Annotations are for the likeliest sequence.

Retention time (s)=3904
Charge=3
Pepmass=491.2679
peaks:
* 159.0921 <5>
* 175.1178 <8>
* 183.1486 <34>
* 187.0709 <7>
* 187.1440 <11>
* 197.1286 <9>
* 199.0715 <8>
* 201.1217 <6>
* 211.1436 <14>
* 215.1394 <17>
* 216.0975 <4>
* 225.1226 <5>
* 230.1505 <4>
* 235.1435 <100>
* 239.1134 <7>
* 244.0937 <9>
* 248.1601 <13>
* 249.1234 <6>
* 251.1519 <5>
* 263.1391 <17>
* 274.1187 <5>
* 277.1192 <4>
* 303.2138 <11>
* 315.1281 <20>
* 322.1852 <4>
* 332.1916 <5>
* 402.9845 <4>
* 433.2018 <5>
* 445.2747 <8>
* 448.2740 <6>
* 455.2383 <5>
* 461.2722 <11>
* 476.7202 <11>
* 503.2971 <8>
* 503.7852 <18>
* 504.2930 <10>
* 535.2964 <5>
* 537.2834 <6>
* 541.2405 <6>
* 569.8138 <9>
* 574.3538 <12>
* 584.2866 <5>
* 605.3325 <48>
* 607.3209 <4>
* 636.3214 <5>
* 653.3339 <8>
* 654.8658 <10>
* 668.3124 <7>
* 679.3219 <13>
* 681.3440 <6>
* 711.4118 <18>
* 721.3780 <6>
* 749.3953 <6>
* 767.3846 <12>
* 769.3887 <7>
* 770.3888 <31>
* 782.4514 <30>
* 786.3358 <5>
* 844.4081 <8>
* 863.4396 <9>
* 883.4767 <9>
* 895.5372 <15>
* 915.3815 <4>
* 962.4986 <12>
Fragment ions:
248.1601  y(2)
461.2722  y(4)
574.3538  y(5)
711.4118  y(6)
782.4514  y(7)
895.5372  y(8)
448.2740  y(8)++
569.8138  y(10)++
605.3325  y(11)++
654.8658  y(12)++
263.1391  b(2)
230.1505  y(2)-H2O
503.2971  y(9)-H2O++
503.7852  y(9)-NH3++
235.1435  a(2)
187.0709  internal AD
201.1217  internal VT
216.0975  internal DQ-CO
244.0937  internal DQ
251.1519  internal HL
315.1281  internal ADQ
322.1852  internal LAH
Top hit: YVADQLAHLNVTK
Est. probability: 99%
Chemical formula: C66H106N18O20
Calculated mass: 1470.7831 Da
Precursor mass error: -0.8 ppm
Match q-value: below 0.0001
Source protein: Mitochondrial ribosomal protein L57 (Mrpl57, G3H8I1)
Position in protein: 87-99

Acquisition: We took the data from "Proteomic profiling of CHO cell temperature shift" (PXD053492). Species of origin: Cricetulus griseus. Sample details: strain: CHO-K1 (monoclonal antibody producing); material: cells; medium: SFM-II; treatment: temperature shift to 31 °C. The proteins had been digested by trypsin. Setup: Orbitrap Eclipse, HCD.